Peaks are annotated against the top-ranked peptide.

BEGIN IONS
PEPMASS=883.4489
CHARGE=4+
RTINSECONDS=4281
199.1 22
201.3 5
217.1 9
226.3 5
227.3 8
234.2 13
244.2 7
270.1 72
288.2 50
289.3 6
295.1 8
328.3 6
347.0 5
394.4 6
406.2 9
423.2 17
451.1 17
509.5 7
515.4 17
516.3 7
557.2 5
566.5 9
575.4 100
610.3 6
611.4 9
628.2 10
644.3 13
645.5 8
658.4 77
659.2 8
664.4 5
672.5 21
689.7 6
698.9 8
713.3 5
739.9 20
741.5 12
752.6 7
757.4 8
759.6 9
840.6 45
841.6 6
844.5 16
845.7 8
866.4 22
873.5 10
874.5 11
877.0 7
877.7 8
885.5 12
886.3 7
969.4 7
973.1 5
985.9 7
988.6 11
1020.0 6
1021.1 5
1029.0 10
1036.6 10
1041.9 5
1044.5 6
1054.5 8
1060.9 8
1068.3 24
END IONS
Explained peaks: 515.4 [y4], 644.3 [y5], 757.4 [y6], 844.5 [y7], 1044.5 [y9], 672.5 [y12²⁺], 1068.3 [y20²⁺], 866.4 [b8], 1054.5 [b10], 698.9 [b13²⁺], 1036.6 [b10-H2O], 516.3 [y4+i], 845.7 [y7+i]
Plausible peptides:
  RQQPIGDASTLQTPTPAPQSIPSDSLSLEPENR: 0.90
Modified residues: none; Explained intensity: 19%; Cleavages seen: 9 of 32; Source protein: CST complex subunit TEN1 (Ten1, Q9D7K2); Species: Mus musculus; Measured neutral mass: 3529.766 Da; Stretches of unproven order: R1-A8, S9-T10, L11-T13, P14-I21, P22-D24, S25-L26, P30-R33

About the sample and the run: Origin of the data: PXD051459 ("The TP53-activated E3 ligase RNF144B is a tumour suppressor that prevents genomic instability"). The sample under study is from Mus musculus. Experimental condition: material: oncogene-expressing (E1A, HRas G12V) mouse embryonic fibroblasts; genotype: Rnf144b knockdown (shRNA); medium: DMEM with 10% FBS. Proteolytic enzyme: trypsin. Precursors were fragmented using HCD; instrument: Orbitrap Eclipse. The fragment scans are low resolution (about ±0.5 m/z).